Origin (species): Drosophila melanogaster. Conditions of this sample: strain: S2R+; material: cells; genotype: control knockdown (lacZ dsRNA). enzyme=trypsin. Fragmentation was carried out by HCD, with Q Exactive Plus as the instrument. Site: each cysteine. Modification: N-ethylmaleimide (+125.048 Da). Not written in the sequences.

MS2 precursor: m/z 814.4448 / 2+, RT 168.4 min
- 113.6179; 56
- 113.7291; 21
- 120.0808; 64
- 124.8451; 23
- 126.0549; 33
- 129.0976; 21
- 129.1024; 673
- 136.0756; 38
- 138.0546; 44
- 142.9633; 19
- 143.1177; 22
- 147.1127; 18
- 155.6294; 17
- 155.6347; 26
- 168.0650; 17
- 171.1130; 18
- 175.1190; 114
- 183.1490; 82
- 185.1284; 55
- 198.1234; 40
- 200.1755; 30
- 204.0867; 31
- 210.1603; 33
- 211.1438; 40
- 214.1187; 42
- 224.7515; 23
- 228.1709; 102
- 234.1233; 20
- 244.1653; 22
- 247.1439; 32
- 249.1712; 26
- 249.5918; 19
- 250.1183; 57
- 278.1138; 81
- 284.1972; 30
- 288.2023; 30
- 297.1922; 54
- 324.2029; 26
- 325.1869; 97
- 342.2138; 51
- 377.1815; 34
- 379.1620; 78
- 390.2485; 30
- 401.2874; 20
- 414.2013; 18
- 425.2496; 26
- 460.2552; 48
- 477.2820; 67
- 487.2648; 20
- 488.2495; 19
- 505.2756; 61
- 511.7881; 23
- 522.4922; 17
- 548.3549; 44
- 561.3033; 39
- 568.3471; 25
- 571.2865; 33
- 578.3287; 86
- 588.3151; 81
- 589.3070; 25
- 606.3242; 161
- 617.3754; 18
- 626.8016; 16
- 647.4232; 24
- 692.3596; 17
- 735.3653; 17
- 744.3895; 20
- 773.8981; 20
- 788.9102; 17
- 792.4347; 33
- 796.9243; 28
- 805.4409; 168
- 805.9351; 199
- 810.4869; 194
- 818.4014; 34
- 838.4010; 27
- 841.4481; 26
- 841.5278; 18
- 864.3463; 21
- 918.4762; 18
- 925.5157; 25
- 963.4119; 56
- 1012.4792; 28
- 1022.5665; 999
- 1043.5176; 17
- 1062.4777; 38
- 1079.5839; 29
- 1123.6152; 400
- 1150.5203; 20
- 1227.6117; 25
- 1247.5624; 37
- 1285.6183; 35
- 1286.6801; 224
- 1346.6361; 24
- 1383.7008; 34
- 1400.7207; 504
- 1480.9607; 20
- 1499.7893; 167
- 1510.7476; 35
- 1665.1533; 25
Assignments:
m/z 175.1190: y1
m/z 288.2023: y2
m/z 401.2874: y3
m/z 548.3549: y4
m/z 647.4232: y5
m/z 810.4869: y6
m/z 925.5157: y7
m/z 1022.5665: y8
m/z 511.7881: y8++
m/z 1123.6152: y9
m/z 1286.6801: y10
m/z 1400.7207: y11
m/z 1499.7893: y12
m/z 228.1709: b2
m/z 342.2138: b3
m/z 505.2756: b4
m/z 606.3242: b5
m/z 818.4014: b7
m/z 1227.6117: b10
m/z 1383.7008: y11-NH3
m/z 210.1603: b2-H2O
m/z 211.1438: b2-NH3
m/z 324.2029: b3-H2O
m/z 325.1869: b3-NH3
m/z 487.2648: b4-H2O
m/z 488.2495: b4-NH3
m/z 588.3151: b5-H2O
m/z 200.1755: a2
m/z 477.2820: a4
m/z 578.3287: a5
m/z 805.4409: parent-H2O++
m/z 805.9351: parent-NH3++
m/z 214.1187: int VN
m/z 247.1439: int VF
m/z 250.1183: int NY-CO
m/z 278.1138: int NY
m/z 377.1815: int VNY
m/z 379.1620: int NYT
m/z 120.0808: imm(F)
m/z 136.0756: imm(Y)
What it could be:
#1 KVNYTPDYVFLLR	almost certain
Elemental formula: C78H118N18O20; Calculated monoisotopic mass: 1626.8770 Da; Mass error: -1.2 ppm; Bonds covered: 12 of 12; Observed mass: 1626.875 Da; Order not shown by the fragments: none